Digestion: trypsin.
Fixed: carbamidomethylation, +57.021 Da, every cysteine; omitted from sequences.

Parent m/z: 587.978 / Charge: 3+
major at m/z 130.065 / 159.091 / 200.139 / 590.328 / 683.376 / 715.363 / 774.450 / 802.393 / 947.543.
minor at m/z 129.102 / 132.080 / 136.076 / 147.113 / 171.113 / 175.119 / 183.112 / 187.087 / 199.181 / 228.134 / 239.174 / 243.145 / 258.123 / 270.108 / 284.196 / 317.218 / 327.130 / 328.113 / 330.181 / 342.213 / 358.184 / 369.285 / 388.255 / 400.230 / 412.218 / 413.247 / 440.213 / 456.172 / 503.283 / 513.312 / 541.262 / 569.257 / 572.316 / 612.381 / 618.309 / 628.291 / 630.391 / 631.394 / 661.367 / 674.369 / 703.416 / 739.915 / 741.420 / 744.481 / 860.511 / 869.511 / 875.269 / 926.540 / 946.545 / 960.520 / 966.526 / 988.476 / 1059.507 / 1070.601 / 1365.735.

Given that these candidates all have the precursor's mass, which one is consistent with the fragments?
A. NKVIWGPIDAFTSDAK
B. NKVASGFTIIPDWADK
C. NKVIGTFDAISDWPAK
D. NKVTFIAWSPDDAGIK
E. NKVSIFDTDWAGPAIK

D fits best.

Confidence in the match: 99%
Peak identities:
147.113: y1
317.218: y3
388.255: y4
503.283: y5
618.309: y6
715.363: y7
358.184: y7++
802.393: y8
988.476: y9
1059.507: y10
243.145: b2
342.213: b3
590.328: b5
703.416: b6
774.450: b7
960.520: b8
129.102: y1-H2O
572.316: b5-H2O
258.123: internal AW
328.113: internal PDD
456.172: internal PDDAG
569.257: internal PDDAGI
159.091: immonium W
Probable co-eluting peptide: IGLIPGDGIGKEVIPAGR (3+, m/z 588.01): b2 171.113, y1 175.119, b3 284.196, y4 400.230, y5 513.312, y6 612.381, y7 741.420, y9 926.540